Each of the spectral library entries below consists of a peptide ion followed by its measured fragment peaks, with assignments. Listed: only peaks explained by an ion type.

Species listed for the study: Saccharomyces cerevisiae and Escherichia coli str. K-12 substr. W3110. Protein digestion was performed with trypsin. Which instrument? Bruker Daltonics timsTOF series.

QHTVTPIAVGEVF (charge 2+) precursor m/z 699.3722
peak 249.097 / 3 = b2-NH3
peak 265.155 / 10 = y2
peak 286.141 / 29 = int(VGE)
peak 332.671 / 3 = b6^2
peak 350.144 / 3 = b3-NH3
peak 357.176 / 13 = int(AVGE)
peak 367.172 / 3 = b3
peak 389.220 / 9 = b7^2
peak 438.272 / 4 = int(PIAVG)
peak 449.217 / 9 = b4-NH3
peak 466.242 / 8 = b4
peak 494.259 / 7 = b10-NH3^2
peak 502.777 / 18 = b10^2
peak 549.282 / 22 = b5-H2O
peak 550.264 / 10 = b5-NH3
peak 558.293 / 5 = b11-H2O^2
peak 567.294 / 39 = b5
peak 603.310 / 3 = y6-H2O
peak 646.331 / 4 = b6-H2O
peak 664.340 / 14 = b6
peak 759.416 / 11 = b7-H2O
peak 777.424 / 51 = b7
peak 830.449 / 37 = b8-H2O
peak 831.465 / 8 = y8
peak 848.458 / 100 = b8
peak 929.522 / 6 = b9-H2O
peak 930.494 / 8 = b9-NH3
peak 947.531 / 25 = b9
peak 987.529 / 3 = b10-NH3
peak 1004.553 / 13 = b10
peak 1115.582 / 20 = b11-H2O
peak 1133.599 / 43 = b11
How sure: very strong

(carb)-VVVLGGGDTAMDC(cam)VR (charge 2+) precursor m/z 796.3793
peak 242.154 / 18 = b2
peak 341.218 / 38 = b3
peak 454.305 / 36 = b4
peak 549.241 / 8 = y4
peak 569.733 / 17 = y11^2
peak 626.266 / 16 = y12^2
peak 675.807 / 31 = y13^2
peak 680.293 / 15 = y5
peak 740.393 / 16 = b8
peak 841.454 / 15 = b9
peak 949.391 / 21 = y8-H2O
peak 967.396 / 23 = y8
peak 1081.437 / 56 = y10
peak 1120.442 / 4 = y11-H2O
peak 1138.464 / 100 = y11
peak 1251.543 / 14 = y12
peak 1449.677 / 11 = y14
How sure: strong